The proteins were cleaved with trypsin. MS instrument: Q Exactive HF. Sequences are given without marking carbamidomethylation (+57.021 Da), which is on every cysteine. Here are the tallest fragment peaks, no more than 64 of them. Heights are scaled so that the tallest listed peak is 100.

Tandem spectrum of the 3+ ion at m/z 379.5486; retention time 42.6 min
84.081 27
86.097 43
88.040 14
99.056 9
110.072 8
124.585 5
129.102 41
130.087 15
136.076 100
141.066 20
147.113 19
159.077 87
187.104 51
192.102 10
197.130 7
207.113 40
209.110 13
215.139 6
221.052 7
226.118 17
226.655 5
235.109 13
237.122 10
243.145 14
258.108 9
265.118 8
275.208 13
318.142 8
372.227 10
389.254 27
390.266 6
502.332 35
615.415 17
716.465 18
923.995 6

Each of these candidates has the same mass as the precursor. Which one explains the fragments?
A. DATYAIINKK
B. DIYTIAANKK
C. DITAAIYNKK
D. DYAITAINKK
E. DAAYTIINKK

E

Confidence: 0.99
Assigned peaks:
  136.08 immonium Y
  159.08 a2+
  86.10 immonium L/I
  129.10 y1-H2O+
  207.11 AY-CO internal
  502.33 y4+
  389.25 y3+
  84.08 immonium K-NH3
  147.11 y1+
  716.47 y6+
  615.42 y5+
  130.09 y1-NH3+
  243.15 NK internal
  88.04 a1+
  235.11 AY internal
  275.21 y2+
  372.23 y3-NH3+
  237.12 YT-CO internal
  258.11 b3+
  265.12 YT internal
  197.13 TI-H2O internal
  215.14 TI internal